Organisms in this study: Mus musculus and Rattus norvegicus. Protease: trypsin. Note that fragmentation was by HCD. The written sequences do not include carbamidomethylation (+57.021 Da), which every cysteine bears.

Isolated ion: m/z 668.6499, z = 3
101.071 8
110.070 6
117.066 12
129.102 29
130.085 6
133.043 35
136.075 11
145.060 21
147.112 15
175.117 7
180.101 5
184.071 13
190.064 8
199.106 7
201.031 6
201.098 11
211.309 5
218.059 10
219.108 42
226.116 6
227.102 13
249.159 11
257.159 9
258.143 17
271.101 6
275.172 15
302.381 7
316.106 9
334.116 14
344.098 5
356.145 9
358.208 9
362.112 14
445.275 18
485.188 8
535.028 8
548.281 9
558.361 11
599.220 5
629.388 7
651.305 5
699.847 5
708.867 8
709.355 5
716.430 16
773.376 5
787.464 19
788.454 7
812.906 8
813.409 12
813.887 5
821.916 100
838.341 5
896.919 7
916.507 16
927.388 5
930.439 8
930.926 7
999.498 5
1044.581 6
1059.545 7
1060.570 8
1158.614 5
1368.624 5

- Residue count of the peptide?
  19 amino acid residues.

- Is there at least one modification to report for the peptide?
  No.

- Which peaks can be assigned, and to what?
  147.11 = y1 | 275.17 = y2 | 445.28 = y4 | 558.36 = y5 | 629.39 = y6 | 716.43 = y7 | 787.46 = y8 | 916.51 = y9 | 708.87 = y13(2+) | 821.92 = y15(2+) | 930.44 = y17(2+) | 145.06 = b2 | 362.11 = b4 | 129.10 = y1-H2O | 130.09 = y1-NH3 | 257.16 = y2-H2O | 258.14 = y2-NH3 | 812.91 = y15-H2O(2+) | 813.41 = y15-NH3(2+) | 184.07 = b3-H2O | 344.10 = b4-H2O | 117.07 = a2 | 334.12 = a4 | 190.06 = GC-CO internal | 199.11 = PE-CO internal | 218.06 = GC internal | 227.10 = PE internal | 356.15 = PEE internal | 485.19 = PEEE internal | 599.22 = PEEEN internal | 101.07 = Imm-Q | 133.04 = Imm-C(cam) | 930.93 = y17(2+)+i

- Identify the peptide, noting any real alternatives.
  1. GSGCPEEENKEASALGIQK: high

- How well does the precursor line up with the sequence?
  The theoretical value, m/z 668.6495, yields a relative error of +0.6 ppm.

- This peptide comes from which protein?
  Glutamate receptor ionotropic, kainate 3 (Grik3, B1AS29, Mus musculus), residues 802 to 820; it is shared, with other genes numbering 1.

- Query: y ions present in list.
  y1, y2, y4, y5, y6, y7, y8, y9, y13, y15 and y17.

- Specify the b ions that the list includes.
  b2 and b4.